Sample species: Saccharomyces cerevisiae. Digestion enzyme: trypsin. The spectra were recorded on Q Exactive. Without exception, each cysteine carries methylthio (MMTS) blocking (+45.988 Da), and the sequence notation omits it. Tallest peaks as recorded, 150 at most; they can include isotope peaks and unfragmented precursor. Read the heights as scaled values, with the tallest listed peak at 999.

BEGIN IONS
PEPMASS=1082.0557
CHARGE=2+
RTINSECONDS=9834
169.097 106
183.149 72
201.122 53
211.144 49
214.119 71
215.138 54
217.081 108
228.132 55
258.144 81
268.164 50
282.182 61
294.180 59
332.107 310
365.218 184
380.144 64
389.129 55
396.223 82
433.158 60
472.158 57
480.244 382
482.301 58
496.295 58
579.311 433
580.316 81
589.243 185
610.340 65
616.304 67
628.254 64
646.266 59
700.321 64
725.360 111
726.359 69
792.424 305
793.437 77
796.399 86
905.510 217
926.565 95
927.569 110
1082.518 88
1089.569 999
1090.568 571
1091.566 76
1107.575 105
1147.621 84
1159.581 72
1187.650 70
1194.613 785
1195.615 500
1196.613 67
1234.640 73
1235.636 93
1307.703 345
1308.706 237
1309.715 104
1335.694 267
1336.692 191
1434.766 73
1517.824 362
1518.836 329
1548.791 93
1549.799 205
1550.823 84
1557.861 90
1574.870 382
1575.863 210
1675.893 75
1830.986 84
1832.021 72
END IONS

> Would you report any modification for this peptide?
Yes, this peptide carries oxidation on W12.

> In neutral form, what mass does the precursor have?
2162.097 Da, from (m/z − 1.00728) × 2.

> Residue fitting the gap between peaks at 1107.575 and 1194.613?
Taking the difference yields 87.038, in agreement with serine (S), residue mass 87.032.

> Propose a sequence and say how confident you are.
* GVTDDTGPLLSW(+15.99)INVVDAFK 0.90

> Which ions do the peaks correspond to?
| m/z | ion |
|---|---|
| 294.18 | y2 |
| 365.22 | y3 |
| 480.24 | y4 |
| 579.31 | y5 |
| 792.42 | y7 |
| 905.51 | y8 |
| 1107.58 | y9 |
| 1194.61 | y10 |
| 1307.70 | y11 |
| 1517.82 | y13 |
| 1574.87 | y14 |
| 1675.89 | y15 |
| 258.14 | b3 |
| 589.24 | b6 |
| 646.27 | b7 |
| 1089.57 | y9-H2O |
| 628.25 | b7-H2O |
| 183.15 | PL-CO internal |
| 201.12 | VT internal |
| 211.14 | PL internal |
| 214.12 | NV internal |
| 217.08 | TD internal |
| 228.13 | IN internal |
| 268.16 | GPL internal |
| 332.11 | TDD internal |
| 389.13 | DDTG internal |
| 433.16 | TDDT internal |
| 580.32 | y5 isotope |
| 1090.57 | y9-H2O isotope |
| 1091.57 | y9-H2O 2nd isotope |
| 1195.62 | y10 isotope |
| 1196.61 | y10 2nd isotope |
| 1308.71 | y11 isotope |
| 1309.72 | y11 2nd isotope |
| 1518.84 | y13 isotope |
| 1575.86 | y14 isotope |

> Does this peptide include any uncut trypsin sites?
No missed cleavages.